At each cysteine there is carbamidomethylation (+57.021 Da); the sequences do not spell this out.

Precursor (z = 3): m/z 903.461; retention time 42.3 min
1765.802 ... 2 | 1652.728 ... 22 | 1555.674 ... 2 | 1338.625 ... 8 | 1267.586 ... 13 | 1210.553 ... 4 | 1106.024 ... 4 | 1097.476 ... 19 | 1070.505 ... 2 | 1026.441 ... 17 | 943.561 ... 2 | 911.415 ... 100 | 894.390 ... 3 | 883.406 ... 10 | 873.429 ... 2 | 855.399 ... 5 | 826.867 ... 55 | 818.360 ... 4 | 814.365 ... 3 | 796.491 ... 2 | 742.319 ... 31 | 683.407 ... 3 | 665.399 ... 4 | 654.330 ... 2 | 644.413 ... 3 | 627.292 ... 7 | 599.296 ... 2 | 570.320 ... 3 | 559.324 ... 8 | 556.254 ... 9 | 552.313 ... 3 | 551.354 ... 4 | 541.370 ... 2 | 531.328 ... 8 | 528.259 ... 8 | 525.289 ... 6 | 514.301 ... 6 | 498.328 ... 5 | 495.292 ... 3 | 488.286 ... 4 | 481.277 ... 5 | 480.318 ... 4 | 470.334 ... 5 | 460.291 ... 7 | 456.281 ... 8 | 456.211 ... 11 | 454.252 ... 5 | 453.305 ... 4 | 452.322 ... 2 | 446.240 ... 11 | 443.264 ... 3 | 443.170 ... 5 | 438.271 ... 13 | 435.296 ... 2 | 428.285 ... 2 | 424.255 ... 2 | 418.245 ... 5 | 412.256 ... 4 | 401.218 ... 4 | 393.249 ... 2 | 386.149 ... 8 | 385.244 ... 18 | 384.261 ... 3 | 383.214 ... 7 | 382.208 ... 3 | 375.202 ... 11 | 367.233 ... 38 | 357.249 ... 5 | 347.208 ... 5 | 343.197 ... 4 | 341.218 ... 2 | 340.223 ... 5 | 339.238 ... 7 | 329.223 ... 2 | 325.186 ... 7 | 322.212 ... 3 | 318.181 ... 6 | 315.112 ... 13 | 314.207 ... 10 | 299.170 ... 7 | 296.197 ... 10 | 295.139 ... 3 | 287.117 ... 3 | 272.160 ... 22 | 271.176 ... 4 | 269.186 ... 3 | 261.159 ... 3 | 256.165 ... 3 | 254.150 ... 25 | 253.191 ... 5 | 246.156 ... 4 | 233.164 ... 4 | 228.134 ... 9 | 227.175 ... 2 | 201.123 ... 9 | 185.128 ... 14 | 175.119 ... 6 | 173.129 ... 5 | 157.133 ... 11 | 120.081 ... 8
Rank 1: ALSLLAGGLFLPGCAGLADPCEAAHAR
Chance of being right: 0.99
Theoretical neutral mass: 2707.3574 Da
Share of listed intensity explained: 72%
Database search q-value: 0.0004
Order not shown by the fragments: A1-L2, G13-C14
Ion assignments: Imm-F 120.081, a2 157.133, LS-CO internal 173.129, y1 175.119, b2 185.128, LS internal 201.123, LL internal 227.175, GGL internal 228.134, LF-CO internal 233.164, y2 246.156, b3-H2O 254.150, LF internal 261.159, b3 272.160, LSL-H2O internal 296.197, LAGG internal 299.170, LSL internal 314.207, PGC internal 315.112, GLF internal 318.181, a4 357.249, b4-H2O 367.233, GGLF internal 375.202, y3 383.214, b4 385.244, PGCA internal 386.149, PGCAG internal 443.170, y4 454.252, y8++ 456.211, a5 470.334, b5-H2O 480.318, b5 498.328, y5 525.289, b6-H2O 551.354, PGCAGL internal 556.254, y6 654.330, b8-H2O 665.399, b8 683.407, b9 796.491, y7 814.365, y16-NH3++ 818.360, y16++ 826.867, y17++ 883.406, y8-NH3 894.390, y8 911.415, b10 943.561, y9 1026.441, y21++ 1070.505, y10 1097.476, y22++ 1106.024, y11 1210.553, y12 1267.586, y13 1338.625, y15 1555.674, y16 1652.728, y17 1765.802

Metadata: Digestion: trypsin. The data come from Orbitrap Fusion.